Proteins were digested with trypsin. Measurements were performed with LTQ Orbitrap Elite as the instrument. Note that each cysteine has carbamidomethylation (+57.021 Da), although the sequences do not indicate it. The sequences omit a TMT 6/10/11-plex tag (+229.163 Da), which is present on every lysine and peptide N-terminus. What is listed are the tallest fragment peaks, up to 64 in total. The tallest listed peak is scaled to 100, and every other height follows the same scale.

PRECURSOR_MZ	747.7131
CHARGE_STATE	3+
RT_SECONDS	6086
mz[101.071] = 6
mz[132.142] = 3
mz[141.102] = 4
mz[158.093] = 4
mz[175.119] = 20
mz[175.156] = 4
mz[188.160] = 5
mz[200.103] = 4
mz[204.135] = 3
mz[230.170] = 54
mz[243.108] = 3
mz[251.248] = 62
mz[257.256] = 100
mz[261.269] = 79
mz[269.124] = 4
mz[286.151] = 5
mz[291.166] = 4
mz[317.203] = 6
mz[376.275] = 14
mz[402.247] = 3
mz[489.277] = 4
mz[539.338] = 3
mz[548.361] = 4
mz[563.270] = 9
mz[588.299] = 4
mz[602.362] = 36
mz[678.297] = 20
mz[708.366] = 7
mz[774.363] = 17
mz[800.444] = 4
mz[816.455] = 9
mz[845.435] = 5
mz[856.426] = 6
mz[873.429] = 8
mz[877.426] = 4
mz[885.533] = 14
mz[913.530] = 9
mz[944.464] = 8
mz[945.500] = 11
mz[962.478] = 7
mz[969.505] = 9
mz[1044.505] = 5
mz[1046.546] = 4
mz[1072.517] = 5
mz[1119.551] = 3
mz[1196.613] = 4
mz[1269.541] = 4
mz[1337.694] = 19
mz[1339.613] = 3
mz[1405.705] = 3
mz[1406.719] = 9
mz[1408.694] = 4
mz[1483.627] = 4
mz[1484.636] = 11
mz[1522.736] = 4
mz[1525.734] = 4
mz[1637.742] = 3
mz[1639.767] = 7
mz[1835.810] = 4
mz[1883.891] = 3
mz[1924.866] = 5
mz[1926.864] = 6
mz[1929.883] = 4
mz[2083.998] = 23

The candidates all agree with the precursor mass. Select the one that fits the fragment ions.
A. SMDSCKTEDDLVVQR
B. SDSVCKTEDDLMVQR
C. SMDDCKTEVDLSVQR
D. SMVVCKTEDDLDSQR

C
The b and y ions that match come to 4 for A, 3 for B, 11 for C and 2 for D.

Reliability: very strong
Matched peaks: 101.071 (imm(Q)); 158.093 (y1-NH3); 175.119 (y1); 230.170 (cleaved tag); 286.151 (y2-NH3); 317.203 (b1); 402.247 (y3); 489.277 (y4); 563.270 (b3); 602.362 (y5); 678.297 (b4); 816.455 (y7); 945.500 (y8); 1046.546 (y9); 1639.767 (b10)